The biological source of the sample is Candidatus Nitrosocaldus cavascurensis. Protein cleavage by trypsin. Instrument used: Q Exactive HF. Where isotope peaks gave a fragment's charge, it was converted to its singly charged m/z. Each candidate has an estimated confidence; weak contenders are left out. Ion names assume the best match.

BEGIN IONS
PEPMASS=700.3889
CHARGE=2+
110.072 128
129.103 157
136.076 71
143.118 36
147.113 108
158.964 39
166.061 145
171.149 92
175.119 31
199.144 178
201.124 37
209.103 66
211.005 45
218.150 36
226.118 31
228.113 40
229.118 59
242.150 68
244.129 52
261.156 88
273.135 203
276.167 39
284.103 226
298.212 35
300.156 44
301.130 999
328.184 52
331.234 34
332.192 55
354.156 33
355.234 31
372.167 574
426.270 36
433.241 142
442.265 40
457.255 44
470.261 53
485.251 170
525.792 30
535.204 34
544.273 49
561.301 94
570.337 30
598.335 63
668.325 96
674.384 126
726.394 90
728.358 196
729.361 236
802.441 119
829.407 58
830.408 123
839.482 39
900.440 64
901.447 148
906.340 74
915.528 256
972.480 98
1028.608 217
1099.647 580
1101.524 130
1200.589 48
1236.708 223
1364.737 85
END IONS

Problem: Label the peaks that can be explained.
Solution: b2+ (301.130); y10+ (1099.647); b3+ (372.167); y8+ (915.528); y11+ (1236.708); y9+ (1028.608); a2+ (273.135); b4+ (485.251); y1-H2O+ (129.103); y4+ (433.241); imm(H) (110.072); y6+ (674.384); y7+ (802.441); y1+ (147.113); y5+ (561.301); b6+ (726.394); y2+ (261.156); imm(Y) (136.076); int. IQ (242.150); int. HA (209.103); b5+ (598.335); y3+ (332.192); y2-NH3+ (244.129); y5-NH3+ (544.273); a4+ (457.255); b7+ (839.482); int. AIIQ (426.270); int. AII (298.212); b3-H2O+ (354.156); int. IIQ (355.234); a5+ (570.337); b9-H2O++ (525.792)

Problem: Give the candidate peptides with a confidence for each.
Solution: YHAIIQLQTANK
Conf.: 0.99
Lower-ranked matches: -

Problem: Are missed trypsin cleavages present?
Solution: No site was missed.

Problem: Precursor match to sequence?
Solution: Calc. m/z 700.3883, error +0.9 ppm.

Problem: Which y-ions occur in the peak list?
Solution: y1, y2, y3, y4, y5, y6, y7, y8, y9, y10 and y11.

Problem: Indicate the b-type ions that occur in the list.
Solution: b2, b3, b4, b5, b6 and b7.